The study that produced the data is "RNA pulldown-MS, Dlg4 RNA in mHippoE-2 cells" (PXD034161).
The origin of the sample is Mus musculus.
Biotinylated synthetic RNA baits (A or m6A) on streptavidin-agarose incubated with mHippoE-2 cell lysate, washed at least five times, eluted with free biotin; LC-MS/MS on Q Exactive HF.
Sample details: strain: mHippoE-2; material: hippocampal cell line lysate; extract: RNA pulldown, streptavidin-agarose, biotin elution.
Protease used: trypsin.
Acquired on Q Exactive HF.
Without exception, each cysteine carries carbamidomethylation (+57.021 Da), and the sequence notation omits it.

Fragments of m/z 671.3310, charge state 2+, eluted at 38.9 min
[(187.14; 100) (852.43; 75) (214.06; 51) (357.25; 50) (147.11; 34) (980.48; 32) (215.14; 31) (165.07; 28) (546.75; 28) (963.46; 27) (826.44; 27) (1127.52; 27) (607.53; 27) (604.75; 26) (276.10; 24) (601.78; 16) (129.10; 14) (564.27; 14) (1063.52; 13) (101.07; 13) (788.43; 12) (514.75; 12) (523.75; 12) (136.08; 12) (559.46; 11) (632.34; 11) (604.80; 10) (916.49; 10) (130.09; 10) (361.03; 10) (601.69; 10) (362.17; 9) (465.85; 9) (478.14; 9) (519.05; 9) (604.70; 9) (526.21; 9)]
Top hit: TLM(+15.99)QGYM(+15.99)QPLK
Certainty: confident
Mods: oxidation on M3 and oxidation on M7; Formula: C58H96N14O18S2; Explained intensity: 63%; Backbone bonds with an ion: 6 of 10; Source protein: Rho guanine nucleotide exchange factor 17 (Arhgef17, Q80U35); Observed mass: 1340.647 Da; Stretches of unproven order: T1-L2, G5-Y6, M7-Q8, P9-L10
Peak annotations:
101.07  immonium Q
129.10  y1-H2O
130.09  y1-NH3
136.08  immonium Y
147.11  y1
187.14  a2
215.14  b2
276.10  internal M(+15.99)Q
357.25  y3
362.17  b3
564.27  y9 2+
632.34  y5
788.43  y7-CH4SO
852.43  y7
916.49  y8-CH4SO
963.46  y8-NH3
980.48  y8
1063.52  y9-CH4SO
1127.52  y9